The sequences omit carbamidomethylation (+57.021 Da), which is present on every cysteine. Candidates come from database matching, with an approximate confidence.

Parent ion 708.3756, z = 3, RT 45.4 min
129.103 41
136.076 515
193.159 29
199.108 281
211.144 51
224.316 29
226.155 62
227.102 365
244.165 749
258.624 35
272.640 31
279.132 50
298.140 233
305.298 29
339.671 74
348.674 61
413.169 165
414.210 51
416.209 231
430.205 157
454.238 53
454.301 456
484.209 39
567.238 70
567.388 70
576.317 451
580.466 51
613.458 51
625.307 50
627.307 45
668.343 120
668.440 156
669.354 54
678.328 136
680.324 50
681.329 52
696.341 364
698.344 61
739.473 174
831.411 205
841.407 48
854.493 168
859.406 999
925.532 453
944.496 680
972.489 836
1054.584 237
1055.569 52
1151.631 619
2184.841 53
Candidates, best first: {"EQRPNAYIPEADATLPLPK": "99%"}
PTMs: none
Error: -0.4 ppm
Backbone bonds with an ion: 13 of 18
Source protein: Coiled-coil domain-containing protein 146 (CCDC146, Q8IYE0)
Position in protein: 907-925
Organism: Homo sapiens
Observed mass: 2122.105 Da
Fragment assignments: [(129.103, "y1-H2O+"), (136.076, "immonium Y"), (199.108, "internal PE-CO"), (211.144, "internal IP"), (226.155, "y2-H2O+"), (227.102, "internal PE"), (244.165, "y2+"), (298.140, "internal PEA"), (339.671, "b6-H2O++"), (348.674, "b6++"), (413.169, "internal PEAD"), (414.210, "b3+"), (430.205, "b7++"), (454.301, "y4+"), (567.388, "y5+"), (576.317, "y11++"), (625.307, "b5+"), (668.343, "a6+"), (668.440, "y6+"), (678.328, "b6-H2O+"), (696.341, "b6+"), (739.473, "y7+"), (831.411, "a7+"), (841.407, "b7-H2O+"), (854.493, "y8+"), (859.406, "b7+"), (925.532, "y9+"), (944.496, "a8+"), (972.489, "b8+"), (1054.584, "y10+"), (1151.631, "y11+")]

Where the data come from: The sample derives from Homo sapiens. The data were collected using HCD fragmentation.